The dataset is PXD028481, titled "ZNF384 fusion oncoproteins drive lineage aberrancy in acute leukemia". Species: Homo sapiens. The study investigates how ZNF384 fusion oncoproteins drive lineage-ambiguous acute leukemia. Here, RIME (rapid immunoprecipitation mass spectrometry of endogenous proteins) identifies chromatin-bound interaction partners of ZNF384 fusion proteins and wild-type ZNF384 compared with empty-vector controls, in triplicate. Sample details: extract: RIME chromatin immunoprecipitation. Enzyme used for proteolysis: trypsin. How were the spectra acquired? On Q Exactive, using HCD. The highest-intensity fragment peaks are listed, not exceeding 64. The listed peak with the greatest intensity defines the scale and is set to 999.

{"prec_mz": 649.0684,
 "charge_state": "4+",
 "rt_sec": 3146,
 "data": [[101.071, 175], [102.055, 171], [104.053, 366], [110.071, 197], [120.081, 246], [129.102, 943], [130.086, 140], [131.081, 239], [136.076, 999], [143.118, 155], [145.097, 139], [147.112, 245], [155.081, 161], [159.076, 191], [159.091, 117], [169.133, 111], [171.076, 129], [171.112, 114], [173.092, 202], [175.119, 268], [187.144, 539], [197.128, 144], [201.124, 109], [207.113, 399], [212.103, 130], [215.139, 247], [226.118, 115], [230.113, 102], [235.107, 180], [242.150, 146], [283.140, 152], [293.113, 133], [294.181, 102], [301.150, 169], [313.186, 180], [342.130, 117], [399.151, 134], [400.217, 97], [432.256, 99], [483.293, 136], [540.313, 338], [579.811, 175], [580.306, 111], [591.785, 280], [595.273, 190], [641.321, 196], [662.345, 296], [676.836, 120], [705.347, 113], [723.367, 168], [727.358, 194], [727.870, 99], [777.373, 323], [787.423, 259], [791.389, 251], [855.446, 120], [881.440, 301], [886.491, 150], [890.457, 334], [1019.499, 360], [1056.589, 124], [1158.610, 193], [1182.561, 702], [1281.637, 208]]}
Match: SAKPVGPEDMGATAVYELDTEKER [very strong, 99%]
Molecular formula: C110H177N29O41S; Calculated mass: 2592.2377 Da; Matched intensity: 59%; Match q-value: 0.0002; Protein: E3 ubiquitin-protein ligase RNF113A (RNF113A, O15541); Species: Homo sapiens; Residues whose order the peaks leave open: S1-A2, K3-V5, P7-D9, G11-A12, T20-E21, K22-E23
Matched peaks:
102.055	imm. E
104.053	imm. M
131.081	a2
136.076	imm. Y
143.118	int(AV-CO)
145.097	int(AT-CO)
155.081	int(GP)
159.076	b2
169.133	int(PV-CO)
171.112	int(AV)
173.092	int(AT)
175.119	y1
197.128	int(PV)
212.103	int(GAT-H2O)
230.113	int(GAT)
242.150	b5 2+
293.113	int(YE)
301.150	int(GATA)
342.130	int(PED)
399.151	int(GPED)
432.256	y3
483.293	b5
540.313	b6
591.785	y9 2+
595.273	int(PVGPED)
641.321	y10 2+
662.345	y5
676.836	y11 2+
727.358	y12 2+
777.373	y6
791.389	y14 2+
881.440	b9
890.457	y7
1019.499	y8
1182.561	y9
1281.637	y10